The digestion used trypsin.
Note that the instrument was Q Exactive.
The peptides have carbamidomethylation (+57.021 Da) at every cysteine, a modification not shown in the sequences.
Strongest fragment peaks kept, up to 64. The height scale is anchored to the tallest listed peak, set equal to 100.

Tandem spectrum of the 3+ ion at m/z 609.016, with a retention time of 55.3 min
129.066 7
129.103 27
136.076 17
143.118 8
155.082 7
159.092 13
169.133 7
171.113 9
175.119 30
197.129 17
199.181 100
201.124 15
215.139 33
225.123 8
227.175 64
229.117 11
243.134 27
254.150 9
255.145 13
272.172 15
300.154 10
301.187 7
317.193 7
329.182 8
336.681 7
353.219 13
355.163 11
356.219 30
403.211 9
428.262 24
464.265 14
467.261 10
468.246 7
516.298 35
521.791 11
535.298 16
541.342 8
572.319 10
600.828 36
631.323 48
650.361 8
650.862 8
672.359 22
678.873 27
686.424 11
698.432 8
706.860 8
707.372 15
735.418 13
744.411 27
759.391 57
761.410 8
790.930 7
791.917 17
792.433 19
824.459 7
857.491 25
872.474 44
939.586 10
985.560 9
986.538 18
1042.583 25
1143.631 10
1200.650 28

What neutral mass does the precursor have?
1824.026 Da, the result of (m/z minus 1.00728) times 3.

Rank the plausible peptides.
LLEIGVGTGLISHAFAAR (0.99)

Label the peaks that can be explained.
199.18 = a2+ | 227.18 = b2+ | 759.39 = y7+ | 872.47 = y8+ | 600.83 = y12++ | 215.14 = LE-CO internal | 175.12 = y1+ | 356.22 = b3+ | 1200.65 = y12+ | 243.13 = LE internal | 678.87 = y14++ | 1042.58 = y10+ | 672.36 = y6+ | 535.30 = y5+ | 201.12 = IS internal | 464.27 = y4+ | 735.42 = y15++ | 521.79 = y10++ | 1143.63 = y11+ | 300.15 = EIG internal | 572.32 = y11++ | 171.11 = IG internal | 985.56 = y9+ | 329.18 = GTGL internal | 225.12 = LE-H2O internal | 143.12 = IG-CO internal | 650.86 = y13++ iso1 | 650.36 = y13++ | 336.68 = y6++ | 317.19 = y3+ | 790.93 = y16-H2O++

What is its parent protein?
Methyltransferase type 11 domain-containing protein (FRAAL4217, Q0RI13), residues 40 to 57.

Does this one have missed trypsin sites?
Zero missed sites.